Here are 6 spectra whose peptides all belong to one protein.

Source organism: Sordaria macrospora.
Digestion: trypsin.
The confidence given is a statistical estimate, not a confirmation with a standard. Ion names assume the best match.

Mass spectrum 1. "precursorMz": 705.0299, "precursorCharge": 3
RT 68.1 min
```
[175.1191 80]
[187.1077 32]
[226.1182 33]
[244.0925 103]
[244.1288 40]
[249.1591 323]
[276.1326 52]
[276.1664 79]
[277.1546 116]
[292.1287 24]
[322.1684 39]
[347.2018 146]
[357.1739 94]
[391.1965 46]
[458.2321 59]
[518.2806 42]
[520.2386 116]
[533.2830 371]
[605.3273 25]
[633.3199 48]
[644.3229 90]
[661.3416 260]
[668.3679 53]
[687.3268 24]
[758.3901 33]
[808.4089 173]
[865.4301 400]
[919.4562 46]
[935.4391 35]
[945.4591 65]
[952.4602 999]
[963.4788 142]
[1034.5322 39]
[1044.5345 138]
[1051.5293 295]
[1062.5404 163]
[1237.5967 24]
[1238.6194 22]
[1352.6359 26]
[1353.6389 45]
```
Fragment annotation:
175.1191	y1 +R
276.1664	y2 +T
347.2018	y3 +A
533.2830	y4 +W
661.3416	y5 +Q
808.4089	y6 +F
865.4301	y7 +G
952.4602	y8 +S
1051.5293	y9 +V
277.1546	b2 +YL
391.1965	b3 +N
520.2386	b4 +E
633.3199	b5 +I
963.4788	b8 +KDS
1062.5404	b9 +V
919.4562	b16++
644.3229	y5-NH3
322.1684	y5-H2O++
935.4391	y8-NH3
945.4591	b8-H2O
1044.5345	b9-H2O
249.1591	a2
605.3273	a5
187.1077	SV internal
244.0925	NE internal
244.1288	KD internal
276.1326	FQ internal
292.1287	SGF internal
357.1739	LNE internal
Putative peptide: YLNEIKDSVVSGFQWATR, probability 0.99

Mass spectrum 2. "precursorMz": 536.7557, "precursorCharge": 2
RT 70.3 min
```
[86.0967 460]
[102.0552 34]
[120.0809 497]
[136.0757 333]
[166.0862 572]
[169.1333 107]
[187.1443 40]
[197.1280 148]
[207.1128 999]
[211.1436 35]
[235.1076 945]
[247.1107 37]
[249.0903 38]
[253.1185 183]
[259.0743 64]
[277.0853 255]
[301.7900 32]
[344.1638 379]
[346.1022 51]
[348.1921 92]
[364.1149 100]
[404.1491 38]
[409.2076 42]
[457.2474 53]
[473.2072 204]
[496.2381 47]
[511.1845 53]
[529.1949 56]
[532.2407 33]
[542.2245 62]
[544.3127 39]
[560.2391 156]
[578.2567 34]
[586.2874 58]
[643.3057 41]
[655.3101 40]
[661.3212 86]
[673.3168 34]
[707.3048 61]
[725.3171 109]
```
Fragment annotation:
166.0862	y1 +F
253.1185	y2 +S
529.1949	y4 +M[Oxidation]E
725.3171	y6 +PV
235.1076	b2 +AY
348.1921	b3 +L
544.3127	b5 +PV
511.1845	y4-H2O
661.3212	y6-CH4SO
707.3048	y6-H2O
207.1128	a2
169.1333	PV-CO internal
197.1280	PV internal
211.1436	LP internal
247.1107	VM[Oxidation] internal
249.0903	M[Oxidation]E-CO internal
259.0743	M[Oxidation]E-H2O internal
277.0853	M[Oxidation]E internal
344.1638	PVM[Oxidation] internal
364.1149	M[Oxidation]ES internal
457.2474	LPVM[Oxidation] internal
473.2072	PVM[Oxidation]E internal
560.2391	PVM[Oxidation]ES internal
86.0967	imm. L/I
102.0552	imm. E
120.0809	imm. F
136.0757	imm. Y
Putative peptide: AYLPVM[Oxidation]ESF, probability 0.99

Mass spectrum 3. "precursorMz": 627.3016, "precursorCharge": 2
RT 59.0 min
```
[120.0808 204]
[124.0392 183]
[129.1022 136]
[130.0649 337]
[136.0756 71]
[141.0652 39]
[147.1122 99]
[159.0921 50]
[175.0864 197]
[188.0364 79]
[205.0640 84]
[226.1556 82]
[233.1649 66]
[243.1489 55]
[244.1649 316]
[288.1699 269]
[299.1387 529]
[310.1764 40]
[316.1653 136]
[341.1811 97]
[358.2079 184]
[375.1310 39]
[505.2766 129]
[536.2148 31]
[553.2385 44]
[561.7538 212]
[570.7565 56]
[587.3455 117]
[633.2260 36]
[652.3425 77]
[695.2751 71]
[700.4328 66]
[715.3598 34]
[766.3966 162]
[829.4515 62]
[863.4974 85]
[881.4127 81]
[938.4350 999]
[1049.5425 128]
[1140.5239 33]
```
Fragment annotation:
147.1122	y1 +K
244.1649	y2 +P
358.2079	y3 +N
505.2766	y4 +F
652.3425	y5 +F
881.4127	y7 +DN
938.4350	y8 +G
570.7565	y9++ +W[Oxidation]
316.1653	b2 +LW[Oxidation]
129.1022	y1-H2O
226.1556	y2-H2O
341.1811	y3-NH3
561.7538	y9-H2O++
288.1699	a2
375.1310	W[Oxidation]GD internal
120.0808	imm. F
159.0921	imm. W
Putative peptide: LW[Oxidation]GDNFFNPK, probability 0.90

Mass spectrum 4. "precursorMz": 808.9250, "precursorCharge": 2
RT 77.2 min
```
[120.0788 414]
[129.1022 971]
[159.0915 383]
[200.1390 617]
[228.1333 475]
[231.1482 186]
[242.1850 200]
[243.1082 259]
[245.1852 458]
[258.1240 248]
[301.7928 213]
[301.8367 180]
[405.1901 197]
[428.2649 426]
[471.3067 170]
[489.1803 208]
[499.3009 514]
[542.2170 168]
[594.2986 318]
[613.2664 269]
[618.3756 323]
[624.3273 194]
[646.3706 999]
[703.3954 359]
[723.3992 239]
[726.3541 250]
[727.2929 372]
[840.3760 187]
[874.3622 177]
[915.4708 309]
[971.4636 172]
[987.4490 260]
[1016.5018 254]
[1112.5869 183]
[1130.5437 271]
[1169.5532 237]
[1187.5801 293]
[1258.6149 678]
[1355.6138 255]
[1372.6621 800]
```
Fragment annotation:
245.1852	y2 +LL
971.4636	y10
242.1850	b2 +KI
428.2649	b3 +W
499.3009	b4 +A
646.3706	b5 +F
703.3954	b6 +G
915.4708	b8 +PD
1187.5801	b11 +TNG
594.2986	b11++
1258.6149	b12 +A
1372.6621	b13 +N
471.3067	a4
618.3756	a5
200.1390	NL-CO internal
228.1333	NL internal
243.1082	NGA internal
258.1240	WA internal
405.1901	WAF internal
120.0788	imm. F
159.0915	imm. W
Putative peptide: KIWAFGPDTNGANLL, probability 0.99

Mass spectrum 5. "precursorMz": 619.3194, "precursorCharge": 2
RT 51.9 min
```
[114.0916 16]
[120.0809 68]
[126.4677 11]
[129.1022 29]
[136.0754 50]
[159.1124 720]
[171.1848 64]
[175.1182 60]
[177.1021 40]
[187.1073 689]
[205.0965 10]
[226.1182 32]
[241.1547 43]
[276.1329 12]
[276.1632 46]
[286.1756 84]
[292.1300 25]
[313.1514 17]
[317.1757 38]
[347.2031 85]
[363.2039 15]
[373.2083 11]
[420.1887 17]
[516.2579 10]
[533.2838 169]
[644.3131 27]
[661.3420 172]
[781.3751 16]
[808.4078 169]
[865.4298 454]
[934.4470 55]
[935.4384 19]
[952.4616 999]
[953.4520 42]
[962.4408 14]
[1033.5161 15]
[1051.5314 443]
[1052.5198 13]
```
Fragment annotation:
175.1182	y1 +R
276.1632	y2 +T
347.2031	y3 +A
533.2838	y4 +W
661.3420	y5 +Q
808.4078	y6 +F
865.4298	y7 +G
952.4616	y8 +S
1051.5314	y9 +V
187.1073	b2 +SV
286.1756	b3 +V
373.2083	b4 +S
516.2579	y4-NH3
644.3131	y5-NH3
934.4470	y8-H2O
935.4384	y8-NH3
1033.5161	y9-H2O
159.1124	a2
177.1021	GF-CO internal
205.0965	GF internal
276.1329	FQ internal
292.1300	SGF internal
420.1887	SGFQ internal
120.0809	imm. F
Putative peptide: SVVSGFQWATR, probability 0.99

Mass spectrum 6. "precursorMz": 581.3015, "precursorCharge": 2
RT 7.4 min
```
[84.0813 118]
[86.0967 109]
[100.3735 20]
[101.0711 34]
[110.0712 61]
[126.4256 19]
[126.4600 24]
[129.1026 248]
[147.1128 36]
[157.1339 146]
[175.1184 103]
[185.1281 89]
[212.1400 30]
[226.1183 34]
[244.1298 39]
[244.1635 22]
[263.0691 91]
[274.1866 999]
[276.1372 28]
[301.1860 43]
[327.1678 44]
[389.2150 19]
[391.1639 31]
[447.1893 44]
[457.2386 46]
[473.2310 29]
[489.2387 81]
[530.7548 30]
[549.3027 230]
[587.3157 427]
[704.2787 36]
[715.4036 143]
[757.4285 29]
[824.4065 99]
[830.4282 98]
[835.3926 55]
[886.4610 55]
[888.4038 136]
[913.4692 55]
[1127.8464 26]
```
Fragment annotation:
175.1184	y1 +R
274.1866	y2 +V
389.2150	y3 +N[Deamidated]
587.3157	y5 +PT
715.4036	y6 +K
830.4282	y7 +D
489.2387	y8++ +M[Oxidation]
185.1281	b2 +AL
447.1893	b4 +M[Oxidation]D
888.4038	b8
473.2310	y4-NH3
913.4692	y8-CH4SO
457.2386	y8-CH4SO++
157.1339	a2
549.3027	precursor-CH4SO++
244.1298	DK internal
263.0691	M[Oxidation]D internal
391.1639	M[Oxidation]DK internal
84.0813	imm. K-NH3
86.0967	imm. L/I
Putative peptide: ALM[Oxidation]DKPTN[Deamidated]VR, probability 0.99

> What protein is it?
Elongation factor 2 (SMACR_00852, A0A8S9A7J5).

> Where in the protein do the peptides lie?
ALMDKPTNVR (11-20), LWGDNFFNPK (246-255), KIWAFGPDTNGANLL (633-647), YLNEIKDSVVSGFQWATR (656-673), SVVSGFQWATR (663-673), AYLPVMESF (771-779).

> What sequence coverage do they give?
Residue count: 62 covered of 844 total (7%).